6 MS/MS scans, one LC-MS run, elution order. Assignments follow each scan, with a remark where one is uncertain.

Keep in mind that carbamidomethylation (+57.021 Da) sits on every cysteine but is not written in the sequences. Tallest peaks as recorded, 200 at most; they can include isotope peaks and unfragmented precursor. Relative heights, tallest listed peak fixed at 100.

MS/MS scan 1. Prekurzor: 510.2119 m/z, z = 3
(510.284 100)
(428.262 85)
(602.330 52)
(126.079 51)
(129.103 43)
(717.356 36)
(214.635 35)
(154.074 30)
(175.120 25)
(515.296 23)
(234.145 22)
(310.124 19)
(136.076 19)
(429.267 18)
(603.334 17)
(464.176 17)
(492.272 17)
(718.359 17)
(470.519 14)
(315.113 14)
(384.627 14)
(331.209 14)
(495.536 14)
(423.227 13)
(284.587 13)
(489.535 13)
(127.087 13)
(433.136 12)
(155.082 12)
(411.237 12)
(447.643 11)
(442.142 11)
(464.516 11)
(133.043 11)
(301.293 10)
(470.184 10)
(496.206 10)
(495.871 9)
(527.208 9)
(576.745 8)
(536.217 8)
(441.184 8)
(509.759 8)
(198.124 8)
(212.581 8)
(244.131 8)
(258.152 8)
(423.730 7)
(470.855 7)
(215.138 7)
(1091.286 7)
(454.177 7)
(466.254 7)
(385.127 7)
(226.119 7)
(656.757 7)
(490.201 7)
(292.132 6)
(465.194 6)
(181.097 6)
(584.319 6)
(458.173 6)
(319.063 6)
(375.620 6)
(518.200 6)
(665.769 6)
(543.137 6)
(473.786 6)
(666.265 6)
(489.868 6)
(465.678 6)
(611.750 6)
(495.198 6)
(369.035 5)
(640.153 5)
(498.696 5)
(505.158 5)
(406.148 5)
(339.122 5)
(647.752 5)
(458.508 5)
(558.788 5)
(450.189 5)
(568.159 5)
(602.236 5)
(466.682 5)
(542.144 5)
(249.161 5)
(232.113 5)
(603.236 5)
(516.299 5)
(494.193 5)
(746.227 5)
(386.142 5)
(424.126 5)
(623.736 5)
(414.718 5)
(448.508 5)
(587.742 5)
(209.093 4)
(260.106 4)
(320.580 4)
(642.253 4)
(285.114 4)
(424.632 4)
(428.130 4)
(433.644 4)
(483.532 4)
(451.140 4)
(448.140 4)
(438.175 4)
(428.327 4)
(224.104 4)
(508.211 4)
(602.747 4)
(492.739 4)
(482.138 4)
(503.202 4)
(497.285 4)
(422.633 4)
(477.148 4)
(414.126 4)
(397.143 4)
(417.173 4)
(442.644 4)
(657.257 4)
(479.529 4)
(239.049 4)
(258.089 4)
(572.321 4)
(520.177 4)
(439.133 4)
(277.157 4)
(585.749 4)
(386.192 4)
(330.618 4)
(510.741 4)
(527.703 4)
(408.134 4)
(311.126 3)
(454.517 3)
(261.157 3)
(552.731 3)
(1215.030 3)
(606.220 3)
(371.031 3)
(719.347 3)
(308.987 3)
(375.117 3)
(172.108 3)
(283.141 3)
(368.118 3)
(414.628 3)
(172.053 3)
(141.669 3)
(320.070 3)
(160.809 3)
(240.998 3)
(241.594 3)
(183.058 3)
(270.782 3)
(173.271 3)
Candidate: no peptide assigned

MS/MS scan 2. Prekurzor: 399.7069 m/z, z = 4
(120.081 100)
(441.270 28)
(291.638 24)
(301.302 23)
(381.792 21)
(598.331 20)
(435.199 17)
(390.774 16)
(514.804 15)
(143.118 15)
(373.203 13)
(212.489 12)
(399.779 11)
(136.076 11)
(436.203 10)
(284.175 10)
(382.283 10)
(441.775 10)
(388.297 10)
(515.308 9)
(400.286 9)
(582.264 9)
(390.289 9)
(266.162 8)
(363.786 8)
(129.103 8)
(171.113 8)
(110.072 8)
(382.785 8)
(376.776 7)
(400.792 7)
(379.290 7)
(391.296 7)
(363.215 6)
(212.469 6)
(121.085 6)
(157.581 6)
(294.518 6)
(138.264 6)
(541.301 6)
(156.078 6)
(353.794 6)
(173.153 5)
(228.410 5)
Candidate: FYRDPTAFGSGIHK
Conf.: 90%
Intensity explained: 49% | Bond coverage: 5 of 13
Ion assignments: Imm-F = 120.081, b4^2 = 291.638, y6 = 598.331, int YRD = 435.199, int GI-CO = 143.118, y7^2 = 373.203, Imm-Y = 136.076, int YRD+i = 436.203, y2 = 284.175, b4 = 582.264, y2-H2O = 266.162, y1-H2O = 129.103, int GI = 171.113, Imm-H = 110.072, Imm-F+i = 121.085, y5 = 541.301

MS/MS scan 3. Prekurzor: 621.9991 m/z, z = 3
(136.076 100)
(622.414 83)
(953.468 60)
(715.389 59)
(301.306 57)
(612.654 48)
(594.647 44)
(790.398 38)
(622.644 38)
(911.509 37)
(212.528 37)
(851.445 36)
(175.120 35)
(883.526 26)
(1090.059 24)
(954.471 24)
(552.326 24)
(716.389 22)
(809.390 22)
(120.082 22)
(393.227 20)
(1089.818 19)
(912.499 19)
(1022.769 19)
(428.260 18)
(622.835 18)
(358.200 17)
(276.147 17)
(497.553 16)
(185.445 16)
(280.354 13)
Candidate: RPALNYPVYGETTQVR
Conf.: 90%
Intensity explained: 41% | Bond coverage: 5 of 15
Ion assignments: Imm-Y = 136.076, y8 = 953.468, b6 = 715.389, y7 = 790.398, b8 = 911.509, y1 = 175.120, y8+i = 954.471, b5 = 552.326, b6+i = 716.389, b6^2 = 358.200

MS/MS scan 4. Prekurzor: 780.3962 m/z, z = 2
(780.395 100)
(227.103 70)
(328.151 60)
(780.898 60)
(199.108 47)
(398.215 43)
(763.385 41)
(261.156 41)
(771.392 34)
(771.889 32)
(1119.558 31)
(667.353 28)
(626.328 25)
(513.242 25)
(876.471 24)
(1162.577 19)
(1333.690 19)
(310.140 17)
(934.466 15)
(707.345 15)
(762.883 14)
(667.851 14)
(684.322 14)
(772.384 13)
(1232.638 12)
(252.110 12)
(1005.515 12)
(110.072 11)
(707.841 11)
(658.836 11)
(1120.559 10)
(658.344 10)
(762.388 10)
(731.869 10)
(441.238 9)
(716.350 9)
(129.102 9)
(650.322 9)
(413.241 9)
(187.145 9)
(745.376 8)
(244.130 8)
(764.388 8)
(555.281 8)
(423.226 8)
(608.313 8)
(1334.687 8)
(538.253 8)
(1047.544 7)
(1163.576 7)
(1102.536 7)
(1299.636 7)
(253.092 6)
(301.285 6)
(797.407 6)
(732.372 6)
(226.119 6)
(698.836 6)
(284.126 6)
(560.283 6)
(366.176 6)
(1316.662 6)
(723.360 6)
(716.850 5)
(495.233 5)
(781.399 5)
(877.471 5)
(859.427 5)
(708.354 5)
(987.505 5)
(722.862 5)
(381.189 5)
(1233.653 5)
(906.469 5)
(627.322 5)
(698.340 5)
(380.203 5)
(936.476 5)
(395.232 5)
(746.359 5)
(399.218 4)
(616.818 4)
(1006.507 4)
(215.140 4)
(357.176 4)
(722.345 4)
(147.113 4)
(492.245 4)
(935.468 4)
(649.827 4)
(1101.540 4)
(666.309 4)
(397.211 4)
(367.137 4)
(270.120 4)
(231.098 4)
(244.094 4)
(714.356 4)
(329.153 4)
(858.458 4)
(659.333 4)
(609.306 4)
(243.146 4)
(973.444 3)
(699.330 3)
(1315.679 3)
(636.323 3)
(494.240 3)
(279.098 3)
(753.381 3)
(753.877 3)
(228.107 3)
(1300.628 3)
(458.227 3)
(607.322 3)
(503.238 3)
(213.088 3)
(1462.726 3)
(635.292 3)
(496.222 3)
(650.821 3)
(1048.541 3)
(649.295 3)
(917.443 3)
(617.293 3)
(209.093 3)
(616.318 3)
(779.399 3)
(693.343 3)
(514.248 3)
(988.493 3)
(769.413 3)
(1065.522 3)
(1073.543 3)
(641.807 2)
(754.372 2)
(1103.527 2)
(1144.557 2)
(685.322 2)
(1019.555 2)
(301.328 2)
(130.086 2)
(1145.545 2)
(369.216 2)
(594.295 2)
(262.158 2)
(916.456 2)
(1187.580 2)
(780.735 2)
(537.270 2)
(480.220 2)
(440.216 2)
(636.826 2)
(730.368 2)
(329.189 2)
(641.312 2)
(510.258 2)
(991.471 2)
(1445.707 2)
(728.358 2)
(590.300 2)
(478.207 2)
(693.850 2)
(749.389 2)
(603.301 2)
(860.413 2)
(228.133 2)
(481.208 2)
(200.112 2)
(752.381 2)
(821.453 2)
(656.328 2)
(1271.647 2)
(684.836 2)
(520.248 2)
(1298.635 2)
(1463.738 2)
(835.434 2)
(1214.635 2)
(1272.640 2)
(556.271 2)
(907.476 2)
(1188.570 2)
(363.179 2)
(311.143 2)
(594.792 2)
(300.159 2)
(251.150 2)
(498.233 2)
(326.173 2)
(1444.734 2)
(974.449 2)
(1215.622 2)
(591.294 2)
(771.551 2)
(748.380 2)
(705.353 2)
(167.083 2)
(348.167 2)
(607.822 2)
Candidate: PETLNKVLDACDGK
Conf.: 55%
Close rivals: EPTLNKVLDACDGK (confidence 15%)
The peaks leave doubt about the order of one residue pair.
Ion assignments (best match): prec^2 = 780.395, b2 = 227.103, b3 = 328.151, prec^2+i = 780.898, a2 = 199.108, prec-H2O^2 = 771.392, prec-H2O^2+i = 771.889, y10 = 1119.558, y12^2 = 667.353, y12 = 1333.690, b3-H2O = 310.140, b13^2 = 707.345, y12^2+i = 667.851, prec-H2O^2+2i = 772.384, y11 = 1232.638, y9 = 1005.515, b13^2+i = 707.841, y12-NH3^2 = 658.836, y10+i = 1120.559, y12-H2O^2 = 658.344, y13^2 = 731.869, b4 = 441.238, y1-H2O = 129.102, a4 = 413.241, int TL-CO = 187.145, b5 = 555.281, b4-H2O = 423.226, y11-NH3^2 = 608.313, y12+i = 1334.687, b5-NH3 = 538.253, y10-NH3 = 1102.536, y13^2+i = 732.372, b13-NH3^2 = 698.836, y10^2 = 560.283, y12-NH3 = 1316.662, y13-NH3^2 = 723.360, prec^2+2i = 781.399, y9-H2O = 987.505, y13-H2O^2 = 722.862, b13-H2O^2 = 698.340, y11^2 = 616.818, int TL = 215.140, y1 = 147.113, y10-H2O = 1101.540, int ET = 231.098, b3+i = 329.153, y12-NH3^2+i = 659.333, int NK = 243.146, y12-H2O = 1315.679, b2+i = 228.107, int ETLN = 458.227, int ET-H2O = 213.088, y13 = 1462.726, b2-H2O = 209.093, y9-NH3 = 988.493, y1-NH3 = 130.086, b5-H2O = 537.270, y13-NH3 = 1445.707, a2+i = 200.112, y13+i = 1463.738, y11-H2O = 1214.635, b3-H2O+i = 311.143, a3 = 300.159, y13-H2O = 1444.734, y11-NH3 = 1215.622

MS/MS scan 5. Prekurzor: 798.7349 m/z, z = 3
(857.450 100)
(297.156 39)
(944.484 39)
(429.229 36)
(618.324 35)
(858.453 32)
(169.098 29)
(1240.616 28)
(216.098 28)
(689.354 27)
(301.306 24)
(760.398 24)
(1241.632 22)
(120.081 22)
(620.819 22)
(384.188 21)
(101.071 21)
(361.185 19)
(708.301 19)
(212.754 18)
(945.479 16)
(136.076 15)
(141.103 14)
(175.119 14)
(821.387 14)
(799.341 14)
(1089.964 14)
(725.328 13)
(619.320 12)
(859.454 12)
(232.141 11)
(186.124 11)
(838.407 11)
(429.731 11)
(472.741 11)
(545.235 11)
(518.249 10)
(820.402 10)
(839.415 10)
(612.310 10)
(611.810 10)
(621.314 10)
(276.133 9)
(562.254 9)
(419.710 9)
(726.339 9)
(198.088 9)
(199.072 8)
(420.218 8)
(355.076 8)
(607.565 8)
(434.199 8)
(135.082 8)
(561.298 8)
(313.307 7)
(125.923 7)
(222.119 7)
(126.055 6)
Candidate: QSAFQYLQSTPAQSPAAGTVQGR picked at isotope +1
Conf.: 85%
Intensity explained: 32% | Bond coverage: 7 of 22
Ion assignments: int PAQ = 297.156, b2 = 216.098, Imm-F = 120.081, int PAQS = 384.188, a1 = 101.071, b6-NH3 = 708.301, Imm-Y = 136.076, y1 = 175.119, b7-NH3 = 821.387, b6 = 725.328, y2 = 232.141, b7 = 838.407, b5-NH3 = 545.235, b7-H2O = 820.402, b7+i = 839.415, y13-NH3^2+i = 612.310, y13-NH3^2 = 611.810, b5 = 562.254, b2-H2O = 198.088, b2-NH3 = 199.072, y9-NH3^2 = 420.218, b4 = 434.199

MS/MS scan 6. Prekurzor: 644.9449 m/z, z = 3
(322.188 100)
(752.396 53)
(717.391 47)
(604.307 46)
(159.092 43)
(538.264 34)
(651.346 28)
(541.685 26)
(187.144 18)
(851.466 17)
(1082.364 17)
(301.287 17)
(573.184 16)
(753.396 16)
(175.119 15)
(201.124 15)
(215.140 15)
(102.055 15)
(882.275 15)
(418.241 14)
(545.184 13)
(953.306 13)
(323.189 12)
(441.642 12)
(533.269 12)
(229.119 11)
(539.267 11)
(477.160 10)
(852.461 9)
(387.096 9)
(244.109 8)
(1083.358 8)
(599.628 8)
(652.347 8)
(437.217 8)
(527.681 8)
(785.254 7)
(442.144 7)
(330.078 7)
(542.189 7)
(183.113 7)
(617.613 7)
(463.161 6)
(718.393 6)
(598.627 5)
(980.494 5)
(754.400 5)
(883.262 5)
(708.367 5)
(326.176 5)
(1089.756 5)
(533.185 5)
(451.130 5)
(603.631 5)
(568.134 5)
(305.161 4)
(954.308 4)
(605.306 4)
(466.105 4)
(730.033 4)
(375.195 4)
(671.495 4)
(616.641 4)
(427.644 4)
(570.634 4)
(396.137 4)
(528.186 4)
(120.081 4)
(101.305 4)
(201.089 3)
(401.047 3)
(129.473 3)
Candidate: unidentified

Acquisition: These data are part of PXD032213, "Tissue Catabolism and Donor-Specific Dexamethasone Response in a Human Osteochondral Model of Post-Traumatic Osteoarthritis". Origin (species): Homo sapiens. Sample conditions: material: articular cartilage; clinical group: normal (Collins grade 0-1); treatment: no treatment; time: 21 days culture; medium: low-glucose phenol red-free DMEM. Proteins were cut into peptides with trypsin. How were the spectra acquired? On Q Exactive HF-X, using HCD.